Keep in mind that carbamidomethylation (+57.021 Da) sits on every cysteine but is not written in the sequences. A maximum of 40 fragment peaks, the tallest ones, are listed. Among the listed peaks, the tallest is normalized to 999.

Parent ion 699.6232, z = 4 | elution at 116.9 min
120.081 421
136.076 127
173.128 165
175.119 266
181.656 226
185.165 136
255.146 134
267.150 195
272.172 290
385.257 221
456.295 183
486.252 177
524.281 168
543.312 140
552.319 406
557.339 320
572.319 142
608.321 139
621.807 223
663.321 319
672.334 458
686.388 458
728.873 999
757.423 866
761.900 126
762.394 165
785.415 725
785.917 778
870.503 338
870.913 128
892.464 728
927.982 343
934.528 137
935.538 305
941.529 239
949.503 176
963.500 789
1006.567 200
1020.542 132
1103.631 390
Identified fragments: y1 +R at 175.119, y2 +P at 272.172, y3 +L at 385.257, y4 +A at 456.295, y5 +T at 557.339, y6 +E at 686.388, y7 +A at 757.423, y8 +I at 870.503, b8(2+) at 486.252, b11(2+) +AAE at 621.807, b12(2+) +T at 672.334, b13(2+) +L at 728.873, b14(2+) +L at 785.415, b16(2+) +VD at 892.464, b17(2+) +A at 927.982, b18(2+) +A at 963.500, y2-NH3 at 255.146, b12-H2O(2+) at 663.321, b14(2+) M+1 at 785.917
Peptide call: TRRPSVCNAAETLLVDAAIAETALPR (prob. 90%)
PTMs: only the fixed ones
Elemental formula: C118H203N37O39S
Calculated monoisotopic mass: 2794.4760 Da
Precursor mass error: -4.4 ppm
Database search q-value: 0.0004

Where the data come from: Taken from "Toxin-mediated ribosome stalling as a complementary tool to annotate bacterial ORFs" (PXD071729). The origin of the sample is Mycobacterium tuberculosis H37Rv. Cleaved with trypsin. Spectra were acquired on Orbitrap Eclipse.